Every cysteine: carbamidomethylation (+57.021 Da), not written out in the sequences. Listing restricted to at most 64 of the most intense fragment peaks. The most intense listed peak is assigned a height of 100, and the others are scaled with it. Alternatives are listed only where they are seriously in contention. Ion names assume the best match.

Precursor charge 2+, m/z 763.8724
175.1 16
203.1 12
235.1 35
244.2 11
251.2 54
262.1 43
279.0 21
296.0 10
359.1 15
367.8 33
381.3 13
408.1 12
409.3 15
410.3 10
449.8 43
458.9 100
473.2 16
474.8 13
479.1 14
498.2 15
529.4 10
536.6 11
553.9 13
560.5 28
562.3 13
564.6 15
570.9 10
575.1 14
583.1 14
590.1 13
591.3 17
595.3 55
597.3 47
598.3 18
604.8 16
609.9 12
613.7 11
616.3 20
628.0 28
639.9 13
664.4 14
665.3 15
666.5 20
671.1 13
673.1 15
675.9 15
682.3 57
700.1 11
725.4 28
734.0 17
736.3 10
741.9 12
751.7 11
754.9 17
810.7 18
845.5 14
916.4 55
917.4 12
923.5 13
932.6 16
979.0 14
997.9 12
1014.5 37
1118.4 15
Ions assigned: y1 175.1; y4 498.2; y5 595.3; y6 682.3; y8 916.4; y8^2 458.9; y10 1118.4; y11^2 616.3; b3 296.0; b4 409.3; b8 845.5; b9 932.6; y6-NH3 665.3; b3-NH3 279.0; a4 381.3; p-H2O^2 754.9; y8 isotope 917.4
Proposed peptides:
1. (-17.03)-QALLSDPHSPGHER: almost certain, 99%
Mods: cyclisation to pyroglutamate on the N-terminus
Elemental formula: C65H99N21O22
Calculated monoisotopic mass: 1525.7274 Da
Explained intensity: 35%
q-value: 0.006
Precursor neutral mass: 1525.730 Da
Stretches of unproven order: Q1-L3, S5-D6, P7-H8, G11-E13

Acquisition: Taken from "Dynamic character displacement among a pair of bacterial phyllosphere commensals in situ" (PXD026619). Species in the dataset: Rhizobium sp. Leaf68 and Sphingomonas sp. Leaf257. Proteins were proteolysed with trypsin. Spectra were acquired by HCD fragmentation; the instrument was Orbitrap Fusion. Fragment m/z values are accurate only to about 0.5.